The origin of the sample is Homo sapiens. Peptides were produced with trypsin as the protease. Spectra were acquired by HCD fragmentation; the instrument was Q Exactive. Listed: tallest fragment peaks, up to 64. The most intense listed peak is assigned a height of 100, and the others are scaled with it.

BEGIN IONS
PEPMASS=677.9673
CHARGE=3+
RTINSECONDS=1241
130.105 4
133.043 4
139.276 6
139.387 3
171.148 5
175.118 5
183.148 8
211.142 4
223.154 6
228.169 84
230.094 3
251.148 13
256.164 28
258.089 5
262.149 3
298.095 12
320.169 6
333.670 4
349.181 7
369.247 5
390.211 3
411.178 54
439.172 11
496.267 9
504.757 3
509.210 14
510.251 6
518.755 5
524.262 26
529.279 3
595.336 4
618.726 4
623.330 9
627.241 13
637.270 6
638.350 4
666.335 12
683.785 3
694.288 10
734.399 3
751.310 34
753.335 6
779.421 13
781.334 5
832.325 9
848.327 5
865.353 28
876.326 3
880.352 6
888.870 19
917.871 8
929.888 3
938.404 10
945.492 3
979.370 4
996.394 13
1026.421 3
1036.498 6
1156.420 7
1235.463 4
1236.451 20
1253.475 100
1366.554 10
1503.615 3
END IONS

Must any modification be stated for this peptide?
Reportable modification: yes; carbamidomethylation on the N-terminus, carbamidomethylation on C4, carbamidomethylation on C8 and carbamidomethylation on C14.

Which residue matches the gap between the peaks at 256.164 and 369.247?
It works out to 113.083, which fits leucine or isoleucine (L/I) (residue mass 113.084).

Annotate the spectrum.
imm. C(cam) at 133.04 | y1+ at 175.12 | internal LP-CO at 183.15 | internal LP at 211.14 | internal HL-CO at 223.15 | a2+ at 228.17 | internal PC[Carbamidomethyl]-CO at 230.09 | internal HL at 251.15 | b2+ at 256.16 | internal PC[Carbamidomethyl] at 258.09 | y2+ at 262.15 | internal C[Carbamidomethyl]H at 298.10 | b5++ at 333.67 | y3+ at 349.18 | b3+ at 369.25 | b6++ at 390.21 | internal IC[Carbamidomethyl]H at 411.18 | y4+ at 509.21 | b8++ at 518.76 | internal IC[Carbamidomethyl]HL at 524.26 | b4+ at 529.28 | y11-NH3++ at 618.73 | y11++ at 627.24 | y5+ at 637.27 | b5+ at 666.34 | y12++ at 683.79 | y6+ at 694.29 | y7+ at 751.31 | b13-H2O++ at 753.34 | b6+ at 779.42 | y14++ at 832.33 | y8-NH3+ at 848.33 | y8+ at 865.35 | y15-NH3++ at 880.35 | y15++ at 888.87 | y16-NH3++ at 929.89 | y16++ at 938.40 | y9-NH3+ at 979.37 | y9+ at 996.39 | b8+ at 1036.50 | y10+ at 1156.42 | y11-H2O+ at 1235.46 | y11-NH3+ at 1236.45 | y11+ at 1253.48 | y12+ at 1366.55 | y13+ at 1503.62

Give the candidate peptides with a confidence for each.
1. [Carbamidomethyl]-VVIC[Carbamidomethyl]HLPC[Carbamidomethyl]MNGGQC[Carbamidomethyl]SSR (85%)

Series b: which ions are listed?
b2, b3, b4, b5, b6 and b8.

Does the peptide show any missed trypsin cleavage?
The peptide contains none.

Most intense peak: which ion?
m/z 1253.475 is assigned as y11+, that is, the last 11 residues (PCMNGGQCSSR), charge 1+.

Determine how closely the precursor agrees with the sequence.
m/z (calc) = 677.9708; error = -5.2 ppm.